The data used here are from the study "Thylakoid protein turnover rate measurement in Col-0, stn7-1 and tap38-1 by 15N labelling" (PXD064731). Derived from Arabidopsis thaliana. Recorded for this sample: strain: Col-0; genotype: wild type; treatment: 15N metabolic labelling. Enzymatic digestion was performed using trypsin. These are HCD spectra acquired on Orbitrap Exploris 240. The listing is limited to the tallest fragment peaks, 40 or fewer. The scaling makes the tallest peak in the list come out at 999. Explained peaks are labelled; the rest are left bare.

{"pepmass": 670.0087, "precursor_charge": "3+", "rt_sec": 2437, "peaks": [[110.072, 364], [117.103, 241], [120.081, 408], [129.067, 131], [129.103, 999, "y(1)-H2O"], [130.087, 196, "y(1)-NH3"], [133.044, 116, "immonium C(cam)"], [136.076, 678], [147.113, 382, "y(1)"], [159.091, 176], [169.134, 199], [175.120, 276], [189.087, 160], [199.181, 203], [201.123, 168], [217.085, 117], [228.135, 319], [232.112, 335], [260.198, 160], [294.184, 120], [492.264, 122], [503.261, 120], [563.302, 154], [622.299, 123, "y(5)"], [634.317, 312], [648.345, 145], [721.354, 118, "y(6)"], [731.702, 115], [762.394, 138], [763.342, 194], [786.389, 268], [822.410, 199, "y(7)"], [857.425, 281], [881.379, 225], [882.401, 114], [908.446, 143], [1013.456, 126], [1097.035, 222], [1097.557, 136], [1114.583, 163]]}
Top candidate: KLPSVETLGC[+57.0215]TTVIC[+57.0215]SDK
Confidence in the match: 60%
Next best: -